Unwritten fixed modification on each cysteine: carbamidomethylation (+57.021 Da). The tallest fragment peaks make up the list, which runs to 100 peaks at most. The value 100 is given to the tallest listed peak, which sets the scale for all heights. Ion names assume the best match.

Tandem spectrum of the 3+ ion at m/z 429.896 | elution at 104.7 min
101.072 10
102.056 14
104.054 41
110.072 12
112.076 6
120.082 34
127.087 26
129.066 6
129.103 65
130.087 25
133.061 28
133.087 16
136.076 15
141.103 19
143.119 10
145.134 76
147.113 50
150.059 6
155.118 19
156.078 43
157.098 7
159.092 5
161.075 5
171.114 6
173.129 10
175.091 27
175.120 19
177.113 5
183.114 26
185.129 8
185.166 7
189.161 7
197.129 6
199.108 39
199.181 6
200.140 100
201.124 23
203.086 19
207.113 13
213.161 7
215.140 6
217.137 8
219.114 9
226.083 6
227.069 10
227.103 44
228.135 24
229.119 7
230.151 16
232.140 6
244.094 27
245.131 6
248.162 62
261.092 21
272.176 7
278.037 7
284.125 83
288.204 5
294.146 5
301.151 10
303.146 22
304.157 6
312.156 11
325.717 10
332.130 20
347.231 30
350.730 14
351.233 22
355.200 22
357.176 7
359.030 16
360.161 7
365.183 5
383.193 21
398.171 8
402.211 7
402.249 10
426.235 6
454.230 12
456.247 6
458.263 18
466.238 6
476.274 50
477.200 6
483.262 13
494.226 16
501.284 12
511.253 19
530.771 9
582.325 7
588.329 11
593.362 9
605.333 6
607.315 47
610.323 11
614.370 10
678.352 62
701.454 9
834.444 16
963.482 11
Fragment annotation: 147.113 (y1 +K), 248.162 (y2 +T), 347.231 (y3 +V), 476.274 (y4 +E), 607.315 (y5 +M), 678.352 (y6 +A), 834.444 (y8 +GV), 963.482 (y9 +E), 530.771 (y10(2+) +P), 228.135 (b2 +NL), 454.230 (b4 +PE), 511.253 (b5 +G), 610.323 (b6 +V), 129.103 (y1-H2O), 130.087 (y1-NH3), 230.151 (y2-H2O), 458.263 (y4-H2O), 494.226 (b5-NH3), 200.140 (a2), 426.235 (a4), 483.262 (a5), 582.325 (a6), 284.125 (int PEG), 332.130 (int AME), 357.176 (int EGVA), 360.161 (int MEV), 383.193 (int PEGV), 102.056 (immonium E), 104.054 (immonium M)
ID: NLPEGVAMEVTK
Match probability: 99%
Elemental formula: C55H94N14O19S; Explained intensity: 47%; Cleavages seen: 10 of 11; Order not shown by the fragments: N1-L2

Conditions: The analysed material came from Homo sapiens. Sample conditions: material: colorectal tissue, microdissected cells (FFPE); clinical group: adenoma. enzyme=trypsin. Fragmentation was done with HCD.